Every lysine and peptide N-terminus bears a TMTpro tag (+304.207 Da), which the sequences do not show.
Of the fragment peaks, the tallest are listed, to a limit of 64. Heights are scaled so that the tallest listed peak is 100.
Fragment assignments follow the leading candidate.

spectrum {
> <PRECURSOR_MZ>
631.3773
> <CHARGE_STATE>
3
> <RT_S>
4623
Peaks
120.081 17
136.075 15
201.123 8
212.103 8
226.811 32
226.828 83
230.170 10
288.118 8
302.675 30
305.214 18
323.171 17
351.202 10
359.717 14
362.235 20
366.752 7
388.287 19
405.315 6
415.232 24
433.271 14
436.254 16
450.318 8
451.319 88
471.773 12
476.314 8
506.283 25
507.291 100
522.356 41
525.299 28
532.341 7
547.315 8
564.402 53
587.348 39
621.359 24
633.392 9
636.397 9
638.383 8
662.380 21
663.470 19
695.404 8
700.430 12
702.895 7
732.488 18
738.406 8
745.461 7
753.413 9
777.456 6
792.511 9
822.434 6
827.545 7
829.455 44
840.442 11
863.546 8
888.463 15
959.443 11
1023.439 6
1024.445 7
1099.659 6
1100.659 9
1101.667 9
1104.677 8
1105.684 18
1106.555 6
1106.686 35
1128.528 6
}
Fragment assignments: y(1) 451.319 | y(2) 564.402 | y(3) 663.470 | y(4) 792.511 | y(5) 863.546 | y(7)^2 532.341 | b(1) 436.254 | b(2) 507.291 | b(5) 829.455 | internal SAE 288.118 | internal PPQ 323.171 | cleaved tag 305.214
Plausible peptides: {"MAPPQISAEVLK": "confident"}
Modified residues: only the fixed ones
Formula: C73[13C]14H148N16[15N]4O23S
Monoisotopic mass: 1891.1098 Da
Matched intensity: 33%
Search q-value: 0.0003
Order not fixed by the main ion series: P3-Q5, I6-S7

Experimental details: Enzymatic digestion was performed using trypsin. The instrument used was Orbitrap Fusion Lumos.